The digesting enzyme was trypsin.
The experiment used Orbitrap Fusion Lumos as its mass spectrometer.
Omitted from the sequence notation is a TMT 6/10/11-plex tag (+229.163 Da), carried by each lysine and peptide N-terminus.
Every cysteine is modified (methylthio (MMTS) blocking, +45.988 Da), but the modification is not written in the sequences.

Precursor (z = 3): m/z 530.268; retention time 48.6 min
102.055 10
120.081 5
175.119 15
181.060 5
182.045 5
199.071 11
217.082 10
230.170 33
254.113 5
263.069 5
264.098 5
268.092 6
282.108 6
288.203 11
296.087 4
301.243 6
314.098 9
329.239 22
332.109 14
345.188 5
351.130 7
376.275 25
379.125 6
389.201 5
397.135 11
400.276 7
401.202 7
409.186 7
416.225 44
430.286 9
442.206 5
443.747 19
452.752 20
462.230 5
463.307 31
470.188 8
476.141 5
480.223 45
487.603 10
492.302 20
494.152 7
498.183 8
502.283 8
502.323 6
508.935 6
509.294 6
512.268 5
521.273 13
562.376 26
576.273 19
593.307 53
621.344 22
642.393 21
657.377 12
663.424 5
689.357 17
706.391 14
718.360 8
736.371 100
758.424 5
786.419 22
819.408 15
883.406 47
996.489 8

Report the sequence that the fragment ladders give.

Given a precursor m/z of 530.268 and a charge of 3+, the neutral mass equals 1587.782 Da.

y series | from C-terminus | start H2O + H+ (19.018):
y1 175.119: +156.101 = R
y3 409.186: +234.067 = possibly M(+15.99) + S (order not shown)
y4 480.223: +71.037 = A
y5 593.307: +113.084 = L/I
y6 706.391: +113.084 = L/I
From the last y ion to the intact peptide (MH+): 882.40 = residues not identified by this step

b series from the N-terminal end, starting value H+ (1.007):
b1 329.239: +328.232 = V with the terminal +229.16
b2 492.302: +163.063 = Y
b3 621.344: +129.042 = E
b4 736.371: +115.027 = D
b5 883.406: +147.035 = M(+15.99)
b6 996.489: +113.083 = L/I

Result: VYEDM[Oxidation]LLA{234.067}R, incomplete where a mass is shown. Each L may be isoleucine.

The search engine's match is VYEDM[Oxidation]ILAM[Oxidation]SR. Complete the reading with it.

Gap 234.067 -> M[Oxidation]S (234.067)
Whole peptide: calculated 1587.784 Da, measured 1587.782.

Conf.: 99%
Peak identities:
* 175.119 = y1
* 409.186 = y3
* 480.223 = y4
* 593.307 = y5
* 706.391 = y6
* 329.239 = b1
* 492.302 = b2
* 621.344 = b3
* 736.371 = b4
* 883.406 = b5
* 996.489 = b6
* 416.225 = y4-CH4SO
* 642.393 = y6-CH4SO
* 345.188 = y6-NH3²⁺
* 718.360 = b4-H2O
* 819.408 = b5-CH4SO
* 301.243 = a1
* 508.935 = parent-CH4SO³⁺
* 263.069 = internal-DM[Oxidation]
* 102.055 = imm(E)
* 230.170 = cleaved tag